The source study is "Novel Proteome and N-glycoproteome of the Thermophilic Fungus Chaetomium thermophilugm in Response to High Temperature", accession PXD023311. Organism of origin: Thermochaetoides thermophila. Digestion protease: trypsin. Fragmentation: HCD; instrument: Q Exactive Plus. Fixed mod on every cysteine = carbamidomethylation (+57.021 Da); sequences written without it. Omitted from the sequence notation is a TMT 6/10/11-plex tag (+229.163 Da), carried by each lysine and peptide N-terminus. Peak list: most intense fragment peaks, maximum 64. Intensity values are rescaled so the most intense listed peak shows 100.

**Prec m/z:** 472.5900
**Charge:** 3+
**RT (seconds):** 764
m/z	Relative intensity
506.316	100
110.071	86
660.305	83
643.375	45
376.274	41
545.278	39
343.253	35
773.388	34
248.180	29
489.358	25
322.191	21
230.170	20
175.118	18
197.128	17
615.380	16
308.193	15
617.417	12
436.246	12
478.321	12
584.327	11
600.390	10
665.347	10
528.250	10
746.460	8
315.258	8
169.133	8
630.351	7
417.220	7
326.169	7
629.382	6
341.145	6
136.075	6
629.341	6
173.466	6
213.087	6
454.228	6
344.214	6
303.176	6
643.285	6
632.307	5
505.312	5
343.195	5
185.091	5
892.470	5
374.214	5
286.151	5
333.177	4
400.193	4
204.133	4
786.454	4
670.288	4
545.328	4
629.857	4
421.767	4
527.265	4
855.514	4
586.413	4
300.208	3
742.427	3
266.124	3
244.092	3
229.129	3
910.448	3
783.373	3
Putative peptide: LYHIDQNQR
Conf.: 99%
Mods: only the fixed ones; Molecular formula: C59[13C]4H99N18[15N]O18; Monoisotopic mass: 1414.7520 Da; Mass error: -2.7 ppm; Matched intensity: 64%; Backbone bonds with an ion: 8 of 8; Taxon: Chaetomium thermophilum
Interpreted peaks: {"110.071": "immonium H", "136.075": "immonium Y", "175.118": "y1+", "230.170": "cleaved tag", "244.092": "int DQ", "286.151": "y2-NH3+", "303.176": "y2+", "315.258": "a1+", "322.191": "b3++", "343.253": "b1+", "400.193": "y3-NH3+", "417.220": "y3+", "436.246": "b5++", "478.321": "a2+", "506.316": "b2+", "527.265": "y4-H2O+", "528.250": "y4-NH3+", "545.278": "y4+", "615.380": "a3+", "643.375": "b3+", "660.305": "y5+", "773.388": "y6+", "910.448": "y7+"}